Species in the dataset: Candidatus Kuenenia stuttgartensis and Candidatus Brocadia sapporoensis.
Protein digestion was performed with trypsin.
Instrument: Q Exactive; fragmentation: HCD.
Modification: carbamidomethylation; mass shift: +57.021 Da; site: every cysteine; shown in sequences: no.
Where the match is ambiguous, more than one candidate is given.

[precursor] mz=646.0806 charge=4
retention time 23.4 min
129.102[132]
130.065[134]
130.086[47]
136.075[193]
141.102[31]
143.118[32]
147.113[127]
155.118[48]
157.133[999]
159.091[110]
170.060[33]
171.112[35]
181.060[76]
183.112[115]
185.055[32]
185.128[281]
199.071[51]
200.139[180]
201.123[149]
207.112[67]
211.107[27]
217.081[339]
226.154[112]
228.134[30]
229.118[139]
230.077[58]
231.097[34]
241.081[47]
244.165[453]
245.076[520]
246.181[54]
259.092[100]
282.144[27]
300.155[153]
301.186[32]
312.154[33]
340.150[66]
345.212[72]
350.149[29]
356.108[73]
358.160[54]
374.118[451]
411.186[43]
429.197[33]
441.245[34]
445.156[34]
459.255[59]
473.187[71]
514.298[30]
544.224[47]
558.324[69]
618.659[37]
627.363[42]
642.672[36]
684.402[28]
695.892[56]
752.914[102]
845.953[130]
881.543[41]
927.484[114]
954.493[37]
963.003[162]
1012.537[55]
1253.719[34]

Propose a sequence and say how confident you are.
ALDEEVAYWNHSERPLIVNTPK
Probability: 99%

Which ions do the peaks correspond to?
147.113	y1
244.165	y2
345.212	y3
459.255	y4
558.324	y5
881.543	y8
1253.719	y11
627.363	y11^2
695.892	y12^2
752.914	y13^2
845.953	y14^2
927.484	y15^2
618.659	y15^3
963.003	y16^2
1012.537	y17^2
185.128	b2
300.155	b3
429.197	b4
129.102	y1-H2O
130.086	y1-NH3
226.154	y2-H2O
441.245	y4-H2O
954.493	y16-NH3^2
282.144	b3-H2O
411.186	b4-H2O
157.133	a2
143.118	VA-CO internal
171.112	VA internal
199.071	SE-H2O internal
201.123	LD-CO internal
217.081	SE internal
229.118	LD internal
231.097	EE-CO internal
241.081	EE-H2O internal
245.076	DE internal
259.092	EE internal
340.150	LDE-H2O internal
350.149	YW internal
356.108	DEE-H2O internal
358.160	LDE internal
374.118	DEE internal
473.187	DEEV internal
136.075	imm Y
159.091	imm W

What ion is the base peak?
m/z: 157.133 | Ion: a2 | Description: the first 2 residues (AL), charge 1+, minus CO